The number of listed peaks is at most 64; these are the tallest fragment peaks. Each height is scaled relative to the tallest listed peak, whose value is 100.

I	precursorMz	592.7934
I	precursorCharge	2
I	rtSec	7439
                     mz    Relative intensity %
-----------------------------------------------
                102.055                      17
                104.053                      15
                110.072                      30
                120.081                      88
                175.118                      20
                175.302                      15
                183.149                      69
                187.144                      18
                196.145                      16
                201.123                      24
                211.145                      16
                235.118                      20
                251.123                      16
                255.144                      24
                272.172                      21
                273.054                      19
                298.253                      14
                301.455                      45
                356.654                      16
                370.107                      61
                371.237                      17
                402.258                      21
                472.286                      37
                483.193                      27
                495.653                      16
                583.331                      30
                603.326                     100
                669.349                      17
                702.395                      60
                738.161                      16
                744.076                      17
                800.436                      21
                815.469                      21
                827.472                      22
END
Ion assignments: 175.12 is y1 | 272.17 is y2 | 371.24 is y3 | 472.29 is y4 | 603.33 is y5 | 702.40 is y6 | 815.47 is y7 | 273.05 is b2 | 370.11 is b3 | 483.19 is b4 | 255.14 is y2-NH3 | 183.15 is PI-CO internal | 201.12 is TV internal | 211.15 is PI internal | 102.06 is imm. E | 104.05 is imm. M
Putative peptide: C(pyrocam)EPIVMTVPR
Estimated confidence: 0.75
Neutral mass: 1183.572 Da

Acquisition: Taxon: Sus scrofa domesticus. The peptides result from digestion with trypsin. Instrument used: Q Exactive HF. Fragmentation used: HCD.